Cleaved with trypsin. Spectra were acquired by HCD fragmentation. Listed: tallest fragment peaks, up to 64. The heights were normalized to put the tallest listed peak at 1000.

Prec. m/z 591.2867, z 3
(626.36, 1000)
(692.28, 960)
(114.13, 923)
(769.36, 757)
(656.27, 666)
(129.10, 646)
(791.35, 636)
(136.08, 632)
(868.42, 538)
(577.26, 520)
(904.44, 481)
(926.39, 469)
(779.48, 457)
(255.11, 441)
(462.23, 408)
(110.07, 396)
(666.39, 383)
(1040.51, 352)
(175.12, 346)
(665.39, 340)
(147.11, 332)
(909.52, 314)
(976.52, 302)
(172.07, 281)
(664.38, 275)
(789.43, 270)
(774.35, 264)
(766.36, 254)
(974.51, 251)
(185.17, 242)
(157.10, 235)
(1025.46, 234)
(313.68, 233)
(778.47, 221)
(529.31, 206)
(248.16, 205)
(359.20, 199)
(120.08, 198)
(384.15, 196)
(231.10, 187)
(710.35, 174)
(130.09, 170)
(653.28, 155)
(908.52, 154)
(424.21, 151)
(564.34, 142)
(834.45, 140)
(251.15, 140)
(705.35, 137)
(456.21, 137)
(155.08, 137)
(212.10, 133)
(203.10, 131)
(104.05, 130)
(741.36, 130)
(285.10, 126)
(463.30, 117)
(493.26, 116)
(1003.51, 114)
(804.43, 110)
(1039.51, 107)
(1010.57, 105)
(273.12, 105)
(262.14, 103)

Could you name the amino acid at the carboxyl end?
R, arginine.

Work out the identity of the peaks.
104.05 immonium M; 110.07 immonium H; 175.12 y1; 285.10 b2; 462.23 y4; 577.26 y5; 656.27 b5; 692.28 y6; 705.35 b6-CH4SO; 741.36 a6; 769.36 b6; 791.35 y7; 804.43 b7-CH4SO; 868.42 b7; 904.44 y8; 1003.51 y9

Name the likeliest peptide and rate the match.
HM(+15.99)IEEIVLVDDASER, near certain, 99%